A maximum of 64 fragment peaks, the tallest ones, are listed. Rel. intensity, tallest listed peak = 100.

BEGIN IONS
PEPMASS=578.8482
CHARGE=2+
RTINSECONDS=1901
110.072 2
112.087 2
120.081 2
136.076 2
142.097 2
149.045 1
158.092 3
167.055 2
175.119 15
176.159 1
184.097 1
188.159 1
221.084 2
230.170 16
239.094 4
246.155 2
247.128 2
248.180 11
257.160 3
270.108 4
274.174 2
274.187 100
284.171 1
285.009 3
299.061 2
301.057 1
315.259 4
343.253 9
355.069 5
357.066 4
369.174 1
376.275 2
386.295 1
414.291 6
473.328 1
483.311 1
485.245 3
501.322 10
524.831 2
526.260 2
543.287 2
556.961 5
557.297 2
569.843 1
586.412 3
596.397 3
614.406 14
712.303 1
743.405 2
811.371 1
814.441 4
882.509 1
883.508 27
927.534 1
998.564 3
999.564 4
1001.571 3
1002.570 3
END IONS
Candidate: [TMT6plex]-LASLPGDVR [firm]
Formula: C48[13C]4H90N13[15N]O15
Theoretical neutral mass: 1155.6815 Da
Matched intensity: 74%
Source protein: Uncharacterized protein (DQK91_13255, A0A6P1ZG23)
Order not fixed by the main ion series: P5-D7
Marked peaks: 112.087 = immonium R-NH3 | 158.092 = y1-NH3+ | 175.119 = y1+ | 230.170 = tag ion | 257.160 = y2-NH3+ | 270.108 = int. PGD | 274.187 = y2+ | 315.259 = a1+ | 343.253 = b1+ | 369.174 = int. PGDV | 386.295 = a2+ | 414.291 = b2+ | 473.328 = a3+ | 483.311 = b3-H2O+ | 501.322 = b3+ | 526.260 = y5-NH3+ | 543.287 = y5+ | 569.843 = precursor-H2O++ | 586.412 = a4+ | 596.397 = b4-H2O+ | 614.406 = b4+ | 743.405 = y7+ | 814.441 = y8+ | 883.508 = b7+

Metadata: In terms of species, the sample is from Oceanidesulfovibrio marinus. Experimental condition: run type: fraction series; strain: CS1; material: cells. The peptides come from proteins digested with trypsin. Tandem mass spectra were obtained on Q Exactive Plus by means of HCD fragmentation.